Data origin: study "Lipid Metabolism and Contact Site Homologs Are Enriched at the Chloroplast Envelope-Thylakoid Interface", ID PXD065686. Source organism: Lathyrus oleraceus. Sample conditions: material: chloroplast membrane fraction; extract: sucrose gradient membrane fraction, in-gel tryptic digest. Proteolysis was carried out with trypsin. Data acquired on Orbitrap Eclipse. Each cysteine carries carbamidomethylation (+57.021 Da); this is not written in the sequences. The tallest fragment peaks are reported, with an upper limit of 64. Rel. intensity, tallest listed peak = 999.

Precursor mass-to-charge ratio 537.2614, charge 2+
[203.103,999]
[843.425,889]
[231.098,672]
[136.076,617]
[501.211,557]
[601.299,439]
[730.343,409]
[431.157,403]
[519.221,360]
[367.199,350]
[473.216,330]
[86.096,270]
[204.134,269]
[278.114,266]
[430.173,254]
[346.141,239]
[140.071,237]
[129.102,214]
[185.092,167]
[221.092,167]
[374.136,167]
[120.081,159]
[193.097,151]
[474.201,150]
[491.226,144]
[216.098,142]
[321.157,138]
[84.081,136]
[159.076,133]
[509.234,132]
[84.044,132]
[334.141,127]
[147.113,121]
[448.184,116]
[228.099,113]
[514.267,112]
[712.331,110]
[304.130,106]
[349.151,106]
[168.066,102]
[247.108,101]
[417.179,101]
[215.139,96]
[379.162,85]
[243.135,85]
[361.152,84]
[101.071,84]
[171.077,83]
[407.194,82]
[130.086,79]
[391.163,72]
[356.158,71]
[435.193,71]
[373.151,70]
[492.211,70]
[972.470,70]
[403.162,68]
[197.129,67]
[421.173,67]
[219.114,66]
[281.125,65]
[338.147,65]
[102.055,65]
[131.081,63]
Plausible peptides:
1) TELESFYGK [confident]
Formula: C49H72N10O17
Calculated monoisotopic mass: 1072.5077 Da
Share of listed intensity explained: 53%
Backbone bonds with an ion: 8 of 8
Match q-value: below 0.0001
Peak annotations:
147.113,y1
204.134,y2
367.199,y3
514.267,y4
601.299,y5
730.343,y6
843.425,y7
972.470,y8
231.098,b2
129.102,y1-H2O
130.086,y1-NH3
712.331,y6-H2O
203.103,a2
193.097,int YG-CO
215.139,int EL-CO
221.092,int YG
243.135,int EL
84.044,immonium E-H2O
84.081,immonium K-NH3
86.096,immonium L/I
102.055,immonium E
120.081,immonium F
136.076,immonium Y